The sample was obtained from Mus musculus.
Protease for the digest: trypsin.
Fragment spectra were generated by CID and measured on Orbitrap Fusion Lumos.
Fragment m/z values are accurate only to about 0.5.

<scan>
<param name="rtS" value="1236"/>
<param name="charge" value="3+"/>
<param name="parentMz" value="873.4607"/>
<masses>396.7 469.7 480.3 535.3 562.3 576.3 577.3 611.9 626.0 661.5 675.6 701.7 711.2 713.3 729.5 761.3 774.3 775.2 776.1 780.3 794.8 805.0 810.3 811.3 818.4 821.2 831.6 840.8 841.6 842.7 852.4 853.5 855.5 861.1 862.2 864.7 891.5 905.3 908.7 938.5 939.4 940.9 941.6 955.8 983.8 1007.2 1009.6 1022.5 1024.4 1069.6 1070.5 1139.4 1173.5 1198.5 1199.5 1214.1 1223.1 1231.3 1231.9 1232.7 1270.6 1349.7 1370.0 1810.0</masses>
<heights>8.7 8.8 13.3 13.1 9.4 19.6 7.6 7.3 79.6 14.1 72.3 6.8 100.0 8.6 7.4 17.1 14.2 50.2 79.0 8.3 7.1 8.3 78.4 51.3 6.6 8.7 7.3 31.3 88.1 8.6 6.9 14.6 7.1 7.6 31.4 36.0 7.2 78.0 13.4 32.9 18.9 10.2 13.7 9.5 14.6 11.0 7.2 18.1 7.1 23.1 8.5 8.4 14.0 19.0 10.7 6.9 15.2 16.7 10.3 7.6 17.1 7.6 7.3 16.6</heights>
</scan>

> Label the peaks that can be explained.
711.2 = b8 2+, 626.0 = b6 2+, 810.3 = y8, 905.3 = b12 2+, 675.6 = b7 2+, 811.3 = y8 isotope, 775.2 = b9 2+, 938.5 = y10, 840.8 = b10 2+, 1069.6 = y11, 576.3 = y6, 1198.5 = y12, 939.4 = y10 isotope, 1022.5 = b14 2+, 1223.1 = b19 2+, 1173.5 = b18 2+, 941.6 = b4-NH3, 480.3 = b4 2+, 535.3 = y11 2+, 1199.5 = y12 isotope, 469.7 = y10 2+, 713.3 = y7, 1070.5 = y11 isotope, 577.3 = y6 isotope, 1349.7 = b7

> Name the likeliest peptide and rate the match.
(+229.16)-IK(+229.16)EEYEVAEMGAPHGSASVR (prob. 0.99)

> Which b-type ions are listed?
b4, b6, b7, b8, b9, b10, b12, b14, b18 and b19.

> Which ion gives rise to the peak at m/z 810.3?
The ion y8 gives the peak at m/z 810.3; it corresponds to the last 8 residues (PHGSASVR), charge 1+.

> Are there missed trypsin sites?
After K2; 1 in total.